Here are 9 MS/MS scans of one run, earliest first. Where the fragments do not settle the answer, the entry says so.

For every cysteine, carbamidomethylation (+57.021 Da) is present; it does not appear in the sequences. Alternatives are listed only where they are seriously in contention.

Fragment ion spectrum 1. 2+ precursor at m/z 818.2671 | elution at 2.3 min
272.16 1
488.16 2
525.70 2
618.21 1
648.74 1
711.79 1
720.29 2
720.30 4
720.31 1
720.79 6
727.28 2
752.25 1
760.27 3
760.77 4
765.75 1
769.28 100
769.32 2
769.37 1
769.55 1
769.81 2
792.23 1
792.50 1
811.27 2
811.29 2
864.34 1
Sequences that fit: not identified

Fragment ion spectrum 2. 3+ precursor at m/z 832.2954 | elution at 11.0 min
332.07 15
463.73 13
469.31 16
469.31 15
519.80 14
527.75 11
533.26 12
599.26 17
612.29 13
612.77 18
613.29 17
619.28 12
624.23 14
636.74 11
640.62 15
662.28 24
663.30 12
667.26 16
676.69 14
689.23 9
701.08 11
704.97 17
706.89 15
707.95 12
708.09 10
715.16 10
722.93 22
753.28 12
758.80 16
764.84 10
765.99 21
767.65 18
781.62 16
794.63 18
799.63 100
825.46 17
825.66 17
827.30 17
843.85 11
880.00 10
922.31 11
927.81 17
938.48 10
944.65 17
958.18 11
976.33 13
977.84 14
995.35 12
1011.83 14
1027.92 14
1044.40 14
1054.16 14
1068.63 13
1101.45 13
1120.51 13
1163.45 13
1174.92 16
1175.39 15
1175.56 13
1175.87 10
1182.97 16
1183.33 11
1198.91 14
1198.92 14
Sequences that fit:
1) VDEEAT(+79.97)EKKS(+79.97)DGACDS(+79.97)PSSDK	0.10
2) VDEEATEKKS(+79.97)DGACDS(+79.97)PS(+79.97)SDK	0.10
3) VDEEATEKKS(+79.97)DGACDS(+79.97)PSS(+79.97)DK	0.05
4) something unlisted	0.75
Peaks accounted for (first sequence):
ion	m/z
parent-H3PO4+++	799.63
y17++	1011.83
y16++	976.33
y5	533.26

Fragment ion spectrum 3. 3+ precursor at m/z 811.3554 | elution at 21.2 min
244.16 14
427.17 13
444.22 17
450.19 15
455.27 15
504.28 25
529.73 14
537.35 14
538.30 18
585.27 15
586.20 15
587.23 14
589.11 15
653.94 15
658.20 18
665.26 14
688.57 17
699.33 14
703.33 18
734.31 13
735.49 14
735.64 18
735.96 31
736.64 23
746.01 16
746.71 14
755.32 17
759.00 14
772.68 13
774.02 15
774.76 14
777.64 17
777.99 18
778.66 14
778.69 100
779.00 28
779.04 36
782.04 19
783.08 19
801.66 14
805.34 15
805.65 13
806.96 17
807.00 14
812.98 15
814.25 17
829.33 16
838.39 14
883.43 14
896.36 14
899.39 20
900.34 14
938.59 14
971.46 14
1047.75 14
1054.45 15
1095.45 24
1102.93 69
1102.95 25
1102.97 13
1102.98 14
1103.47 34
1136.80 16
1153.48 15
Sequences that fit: no peptide assigned

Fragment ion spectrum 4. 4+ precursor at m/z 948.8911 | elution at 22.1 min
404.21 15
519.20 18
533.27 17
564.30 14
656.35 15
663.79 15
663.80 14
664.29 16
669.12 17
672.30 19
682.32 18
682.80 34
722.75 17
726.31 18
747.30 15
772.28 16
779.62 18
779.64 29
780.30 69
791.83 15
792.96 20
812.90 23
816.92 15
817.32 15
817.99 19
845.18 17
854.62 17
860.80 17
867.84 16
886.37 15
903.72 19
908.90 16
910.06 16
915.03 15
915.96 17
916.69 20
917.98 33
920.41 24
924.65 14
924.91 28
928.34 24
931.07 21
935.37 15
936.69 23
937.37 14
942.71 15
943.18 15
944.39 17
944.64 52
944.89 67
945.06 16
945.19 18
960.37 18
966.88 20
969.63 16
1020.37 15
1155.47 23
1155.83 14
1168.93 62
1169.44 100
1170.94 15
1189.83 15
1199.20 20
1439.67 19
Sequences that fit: no reliable match

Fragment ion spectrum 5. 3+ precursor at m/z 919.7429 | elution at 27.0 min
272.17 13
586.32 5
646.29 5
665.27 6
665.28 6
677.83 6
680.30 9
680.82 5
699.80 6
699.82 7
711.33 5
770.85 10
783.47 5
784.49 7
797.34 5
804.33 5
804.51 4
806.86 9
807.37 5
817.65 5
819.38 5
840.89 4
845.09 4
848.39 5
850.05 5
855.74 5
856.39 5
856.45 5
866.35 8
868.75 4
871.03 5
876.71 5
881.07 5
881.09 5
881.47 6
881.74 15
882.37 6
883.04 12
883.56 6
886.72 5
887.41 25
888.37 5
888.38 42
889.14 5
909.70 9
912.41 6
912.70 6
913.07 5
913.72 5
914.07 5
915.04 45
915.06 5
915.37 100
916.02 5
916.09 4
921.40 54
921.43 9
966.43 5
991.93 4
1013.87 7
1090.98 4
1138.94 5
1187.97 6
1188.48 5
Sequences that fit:
1) T(+79.97)DSQSVRHSPIAPSS(+79.97)PS(+79.97)PQVLAQK	0.10
2) TDSQSVRHS(+79.97)PIAPSS(+79.97)PS(+79.97)PQVLAQK	0.10
3) TDSQSVRHS(+79.97)PIAPS(+79.97)SPS(+79.97)PQVLAQK	0.05
4) T(+79.97)DSQSVRHSPIAPS(+79.97)SPS(+79.97)PQVLAQK	0.05
5) something unlisted	0.70
Peaks accounted for (first sequence):
ion	m/z
b12++	680.30
b15-H3PO4++	806.86
y12++	699.82
y7	783.47
parent-NH3+++	914.07

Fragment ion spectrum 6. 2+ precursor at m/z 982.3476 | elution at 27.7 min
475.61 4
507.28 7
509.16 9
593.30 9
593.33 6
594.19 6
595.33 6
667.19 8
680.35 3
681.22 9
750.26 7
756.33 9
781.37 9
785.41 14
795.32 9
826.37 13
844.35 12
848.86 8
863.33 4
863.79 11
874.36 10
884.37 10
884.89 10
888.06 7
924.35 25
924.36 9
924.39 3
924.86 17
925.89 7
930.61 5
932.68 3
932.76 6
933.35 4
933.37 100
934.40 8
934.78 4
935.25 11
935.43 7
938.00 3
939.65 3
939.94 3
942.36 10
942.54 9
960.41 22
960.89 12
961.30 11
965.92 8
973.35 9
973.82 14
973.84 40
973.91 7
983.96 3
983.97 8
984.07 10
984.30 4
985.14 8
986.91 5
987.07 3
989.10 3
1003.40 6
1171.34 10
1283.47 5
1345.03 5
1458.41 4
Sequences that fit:
1) THS(+79.97)TSSS(+79.97)LGS(+79.97)GESPFSR	0.15
2) T(+79.97)HSTSSS(+79.97)LGS(+79.97)GESPFSR	0.15
3) T(+79.97)HSTSSS(+79.97)LGSGES(+79.97)PFSR	0.05
4) THS(+79.97)TSSS(+79.97)LGSGES(+79.97)PFSR	0.05
5) something unlisted	0.60
Peaks accounted for (first sequence):
ion	m/z
parent-H3PO4++	933.37
parent-NH3++	973.84
b8	961.30
y5	593.30
b6	681.22
parent-H2O++	973.35
b7-H3PO4	750.26
b5	594.19
y9	1003.40
y11	1283.47
b13	1458.41
b8-H3PO4	863.33

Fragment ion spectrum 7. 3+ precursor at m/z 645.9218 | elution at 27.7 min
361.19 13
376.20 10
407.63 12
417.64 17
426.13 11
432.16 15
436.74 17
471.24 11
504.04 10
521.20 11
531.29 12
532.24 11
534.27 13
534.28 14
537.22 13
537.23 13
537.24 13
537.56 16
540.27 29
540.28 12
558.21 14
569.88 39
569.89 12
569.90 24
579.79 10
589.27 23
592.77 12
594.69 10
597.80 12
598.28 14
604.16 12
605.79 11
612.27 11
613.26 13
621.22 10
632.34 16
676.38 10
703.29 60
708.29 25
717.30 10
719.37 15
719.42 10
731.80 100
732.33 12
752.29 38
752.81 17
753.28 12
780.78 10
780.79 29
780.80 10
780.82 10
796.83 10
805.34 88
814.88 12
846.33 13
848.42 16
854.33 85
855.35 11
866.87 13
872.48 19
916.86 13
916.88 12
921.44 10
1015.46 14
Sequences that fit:
1) DLFGS(+79.97)DDEEESEEAKR	0.85
2) something unlisted	0.15
Precursor mass error: +0.9 ppm
Intensity explained: 39%
Taxon: Homo sapiens
Peaks accounted for:
ion	m/z
y13-H3PO4++	731.80
y14-H3PO4++	805.34
y14++	854.33
y12-H3PO4++	703.29
y12++	752.29
y13++	780.79
y7	848.42
y5	632.34
y6	719.37
parent-H3PO4+++	613.26
y14+++	569.89

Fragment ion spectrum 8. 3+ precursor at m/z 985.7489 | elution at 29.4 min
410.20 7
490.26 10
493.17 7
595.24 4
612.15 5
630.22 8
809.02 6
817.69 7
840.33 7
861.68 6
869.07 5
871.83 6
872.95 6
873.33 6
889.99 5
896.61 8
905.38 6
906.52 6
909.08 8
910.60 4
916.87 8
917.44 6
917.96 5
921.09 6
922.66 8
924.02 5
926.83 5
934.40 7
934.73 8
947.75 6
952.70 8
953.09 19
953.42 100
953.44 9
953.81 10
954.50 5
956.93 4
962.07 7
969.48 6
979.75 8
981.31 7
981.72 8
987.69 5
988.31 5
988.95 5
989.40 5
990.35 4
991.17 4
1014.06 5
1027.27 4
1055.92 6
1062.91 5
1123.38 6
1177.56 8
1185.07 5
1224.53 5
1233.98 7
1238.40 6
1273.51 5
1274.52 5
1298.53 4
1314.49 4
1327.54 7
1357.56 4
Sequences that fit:
1) GPSPAPASS(+79.97)PKREVLYDS(+79.97)EGLS(+79.97)GEER	0.25
2) GPSPAPASSPKREVLY(+79.97)DS(+79.97)EGLS(+79.97)GEER	0.10
3) GPSPAPAS(+79.97)SPKREVLYDS(+79.97)EGLS(+79.97)GEER	0.05
4) something unlisted	0.60
Peaks accounted for (first sequence):
ion	m/z
parent-H3PO4+++	953.09
b5	410.20
y10	1238.40
y14++	871.83
y23+++	905.38
y21-H3PO4++	1224.53
y21++	1273.51
y23++	1357.56

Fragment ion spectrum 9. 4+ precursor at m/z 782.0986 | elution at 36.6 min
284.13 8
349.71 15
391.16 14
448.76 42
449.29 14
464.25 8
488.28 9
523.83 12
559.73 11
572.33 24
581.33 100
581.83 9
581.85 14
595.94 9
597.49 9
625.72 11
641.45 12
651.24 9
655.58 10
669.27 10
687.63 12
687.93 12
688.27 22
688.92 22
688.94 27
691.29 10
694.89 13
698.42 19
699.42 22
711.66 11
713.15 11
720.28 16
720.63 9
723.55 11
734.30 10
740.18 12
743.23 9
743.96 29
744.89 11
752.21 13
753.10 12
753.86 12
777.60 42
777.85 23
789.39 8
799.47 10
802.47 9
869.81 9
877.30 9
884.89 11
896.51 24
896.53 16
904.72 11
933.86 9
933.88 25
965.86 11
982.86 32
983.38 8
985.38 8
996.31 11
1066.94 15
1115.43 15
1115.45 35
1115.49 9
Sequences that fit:
1) SATRPS(+79.97)PS(+79.97)PERSS(+79.97)TGPEPPAPTPLLAER	0.15
2) SATRPS(+79.97)PS(+79.97)PERS(+79.97)STGPEPPAPTPLLAER	0.15
3) S(+79.97)ATRPS(+79.97)PS(+79.97)PERSSTGPEPPAPTPLLAER	0.10
4) SAT(+79.97)RPS(+79.97)PS(+79.97)PERSSTGPEPPAPTPLLAER	0.05
5) something unlisted	0.55
Peaks accounted for (first sequence):
ion	m/z
y11++	581.33
y8++	448.76
parent-H2O++++	777.60
b17++	982.86
b20+++	743.96
b17-H3PO4++	933.88
y8	896.51
y11-H2O++	572.33
parent-NH3++++	777.85
y6	698.42
b19+++	720.28
y6++	349.71
b20++	1115.43
b18+++	687.93
b17+++	655.58
y7	799.47
y4	488.28
b15++	869.81
internal PPAPT	464.25

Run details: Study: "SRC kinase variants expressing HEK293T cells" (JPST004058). Source species: Homo sapiens. Conditions of this sample: strain: HEK293T; material: cell lysate; extract: TiO2 phosphopeptide enrichment; genotype: GFP only (control). The digesting enzyme was trypsin.